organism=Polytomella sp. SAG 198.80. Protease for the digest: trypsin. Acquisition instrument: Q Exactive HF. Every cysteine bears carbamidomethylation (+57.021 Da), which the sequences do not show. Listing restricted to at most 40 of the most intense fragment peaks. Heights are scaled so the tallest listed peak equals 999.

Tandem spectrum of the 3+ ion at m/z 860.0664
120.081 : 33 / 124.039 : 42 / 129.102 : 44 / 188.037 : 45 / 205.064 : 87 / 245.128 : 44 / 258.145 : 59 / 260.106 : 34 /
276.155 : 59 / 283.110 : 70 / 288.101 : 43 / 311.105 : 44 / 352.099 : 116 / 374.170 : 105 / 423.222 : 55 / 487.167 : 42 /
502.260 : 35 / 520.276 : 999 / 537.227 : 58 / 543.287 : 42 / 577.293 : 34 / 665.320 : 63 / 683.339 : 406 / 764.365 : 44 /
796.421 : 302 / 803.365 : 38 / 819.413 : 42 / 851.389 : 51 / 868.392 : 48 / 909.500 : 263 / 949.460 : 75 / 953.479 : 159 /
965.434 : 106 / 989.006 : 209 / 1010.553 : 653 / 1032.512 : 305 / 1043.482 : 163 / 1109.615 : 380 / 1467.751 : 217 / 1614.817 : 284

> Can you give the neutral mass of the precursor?
From (m/z − 1.00728) × 3 we get 2577.177 Da.

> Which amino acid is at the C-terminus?
Lysine, i.e. K.

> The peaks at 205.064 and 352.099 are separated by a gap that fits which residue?
The observed gap, 147.035, agrees with the residue mass of methionine (M) with oxidation, 147.035.

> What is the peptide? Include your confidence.
GM[+15.9949]M[+15.9949]YSASGFFDDKVTILYPFEK (confident)

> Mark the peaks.
immonium F 120.081 | y1-H2O 129.102 | b2 205.064 | PF internal 245.128 | y2-H2O 258.145 | y2 276.155 | M[+15.9949]Y-CO internal 283.110 | b3-CH4SO 288.101 | M[+15.9949]Y internal 311.105 | b3 352.099 | PFE internal 374.170 | y3 423.222 | y4-H2O 502.260 | y4 520.276 | y5-H2O 665.320 | y5 683.339 | y6 796.421 | y7 909.500 | y16 2+ 953.479 | y17 2+ 989.006 | y8 1010.553 | y18 2+ 1032.512 | y9 1109.615 | y12 1467.751 | y13 1614.817

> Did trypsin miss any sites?
Missed cleavage count: 1; located after K13.